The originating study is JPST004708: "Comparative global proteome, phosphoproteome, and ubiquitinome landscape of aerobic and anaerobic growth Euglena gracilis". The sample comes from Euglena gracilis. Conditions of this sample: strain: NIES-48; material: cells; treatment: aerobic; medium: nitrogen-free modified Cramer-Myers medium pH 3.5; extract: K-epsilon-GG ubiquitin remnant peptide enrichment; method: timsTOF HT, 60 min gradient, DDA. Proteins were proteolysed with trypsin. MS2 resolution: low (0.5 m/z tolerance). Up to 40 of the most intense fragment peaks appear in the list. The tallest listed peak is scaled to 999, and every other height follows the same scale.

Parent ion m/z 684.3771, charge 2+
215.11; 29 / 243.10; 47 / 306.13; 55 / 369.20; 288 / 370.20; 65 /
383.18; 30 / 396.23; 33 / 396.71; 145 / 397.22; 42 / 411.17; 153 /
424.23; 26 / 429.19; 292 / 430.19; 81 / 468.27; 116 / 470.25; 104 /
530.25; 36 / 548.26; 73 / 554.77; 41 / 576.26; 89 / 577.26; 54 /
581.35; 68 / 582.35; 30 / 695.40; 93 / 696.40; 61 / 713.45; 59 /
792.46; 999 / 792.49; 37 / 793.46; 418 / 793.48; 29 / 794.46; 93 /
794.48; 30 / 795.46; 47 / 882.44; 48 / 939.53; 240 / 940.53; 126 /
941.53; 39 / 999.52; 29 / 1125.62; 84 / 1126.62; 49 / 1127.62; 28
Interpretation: ELWFPNIVPPR [0.99]
Chemical formula: C67H98N16O15
Precursor mass error: -0.1 ppm
Share of listed intensity explained: 74%
Bond coverage: 7 of 10
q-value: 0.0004
Annotated peaks: y7 792.46, b3 429.19, y3 369.20, y8 939.53, b3-H2O 411.17, y7++ 396.71, y8 isotope 940.53, y4 468.27, y8++ 470.25, y6 695.40, b4 576.26, y9 1125.62, b3 isotope 430.19, a4 548.26, y5 581.35, y3 isotope 370.20, y9 isotope 1126.62, b7-H2O 882.44, b2 243.10, y5 isotope 582.35, a2 215.11, b8 999.52